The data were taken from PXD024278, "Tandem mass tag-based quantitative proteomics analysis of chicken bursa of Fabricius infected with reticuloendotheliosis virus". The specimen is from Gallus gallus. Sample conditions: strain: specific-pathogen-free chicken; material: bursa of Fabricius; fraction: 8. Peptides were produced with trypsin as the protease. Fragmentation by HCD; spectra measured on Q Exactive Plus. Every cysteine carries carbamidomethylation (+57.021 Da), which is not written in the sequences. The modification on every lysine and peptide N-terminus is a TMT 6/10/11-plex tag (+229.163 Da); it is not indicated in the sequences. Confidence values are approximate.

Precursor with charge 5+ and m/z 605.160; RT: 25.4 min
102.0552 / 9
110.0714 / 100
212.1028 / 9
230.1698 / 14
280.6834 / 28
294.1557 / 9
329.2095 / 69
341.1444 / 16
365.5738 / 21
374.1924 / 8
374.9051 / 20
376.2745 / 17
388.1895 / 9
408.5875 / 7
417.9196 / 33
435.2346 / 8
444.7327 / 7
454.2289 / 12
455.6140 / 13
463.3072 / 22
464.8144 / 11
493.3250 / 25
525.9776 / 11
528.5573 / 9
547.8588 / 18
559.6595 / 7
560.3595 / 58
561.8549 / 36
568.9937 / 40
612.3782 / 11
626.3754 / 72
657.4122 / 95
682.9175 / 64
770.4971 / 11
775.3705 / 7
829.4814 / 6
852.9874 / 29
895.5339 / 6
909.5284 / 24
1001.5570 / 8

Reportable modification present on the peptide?
Nope.

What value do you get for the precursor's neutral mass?
3020.764 Da, the result of (m/z minus 1.00728) times 5.

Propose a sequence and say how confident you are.
VKLEGHELPNELPSHLLPPSK
P(correct): 99%
Next best: n/a

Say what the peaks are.
imm. H 110.0714; y4 657.4122; b7^2+ 626.3754; y4^2+ 329.2095; b8^2+ 682.9175; y3 560.3595; b11^3+ 568.9937; b6^2+ 561.8549; b7^3+ 417.9196; b11^2+ 852.9874; y3^2+ 280.6834; b5^2+ 493.3250; b12^2+ 909.5284; y2 463.3072; b6^3+ 374.9051; y1 376.2745; internal PNE 341.1444; cleaved tag 230.1698; b8^3+ 455.6140; internal ELPN 454.2289; b10^3+ 525.9776; b4^2+ 464.8144; y5 770.4971; internal PN 212.1028; imm. E 102.0552; internal LPSH 435.2346; y13^2+ 829.4814

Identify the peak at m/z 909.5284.
m/z 909.5284, ion b12^2+, the first 12 residues (VKLEGHELPNEL), charge 2+.